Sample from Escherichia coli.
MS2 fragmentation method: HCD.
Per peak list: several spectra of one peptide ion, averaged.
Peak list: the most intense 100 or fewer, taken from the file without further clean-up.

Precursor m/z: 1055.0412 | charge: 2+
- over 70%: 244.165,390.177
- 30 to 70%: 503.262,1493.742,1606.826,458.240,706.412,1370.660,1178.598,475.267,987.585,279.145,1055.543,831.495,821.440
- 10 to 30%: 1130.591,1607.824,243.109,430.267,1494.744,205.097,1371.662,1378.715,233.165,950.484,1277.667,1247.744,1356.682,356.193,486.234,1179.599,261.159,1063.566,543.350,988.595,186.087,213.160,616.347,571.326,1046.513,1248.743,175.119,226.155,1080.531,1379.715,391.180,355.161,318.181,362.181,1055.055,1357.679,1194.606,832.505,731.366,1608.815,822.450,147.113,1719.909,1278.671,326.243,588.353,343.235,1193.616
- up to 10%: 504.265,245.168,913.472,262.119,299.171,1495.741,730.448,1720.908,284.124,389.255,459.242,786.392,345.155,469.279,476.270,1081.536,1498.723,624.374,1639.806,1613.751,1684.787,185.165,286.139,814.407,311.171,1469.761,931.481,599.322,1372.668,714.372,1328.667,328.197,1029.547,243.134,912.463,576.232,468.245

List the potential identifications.
1) FGGQILDTVDIEN[Deamidated]YISVPK - 0.99

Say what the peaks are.
y1 (147.113); int. GQ (186.087); b2 (205.097); y2-H2O (226.155); int. GGQ (243.109); int. IE (243.134); y2 (244.165); y2 isotope (245.168); b3 (262.119); int. GQI (299.171); y3 (343.235); int. GGQI (356.193); a4 (362.181); b4 (390.177); b4 isotope (391.180); y4 (430.267); a5 (475.267); a5 isotope (476.270); b5-NH3 (486.234); b5 (503.262); b5 isotope (504.265); y5 (543.350); a6 (588.353); b6-NH3 (599.322); b6 (616.347); y6 (706.412); b7 (731.366); b8-H2O (814.407); y7 (821.440); y7 isotope (822.450); b9-H2O (913.472); b9 (931.481); y8 (950.484); b10 (1046.513); precursor(2+) (1055.055); precursor(2+) isotope (1055.543); y9 (1063.566); y10 (1178.598); y10 isotope (1179.599); y11 (1277.667); y11 isotope (1278.671); y12 (1378.715); y12 isotope (1379.715); y13 (1493.742); y13 isotope (1494.744); y13 2nd isotope (1495.741); y14 (1606.826); y14 isotope (1607.824); y14 2nd isotope (1608.815); y15 (1719.909); y15 isotope (1720.908)

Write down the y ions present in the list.
y1, y2, y3, y4, y5, y6, y7, y8, y9, y10, y11, y12, y13, y14 and y15.

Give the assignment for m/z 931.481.
That's b9 at m/z 931.481, in other words the first 9 residues (FGGQILDTV), charge 1+.

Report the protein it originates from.
Alkyl hydroperoxide reductase subunit F (ahpF, P35340), residues 245 to 263.

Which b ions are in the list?
b2, b3, b4, b5, b6, b7, b9 and b10.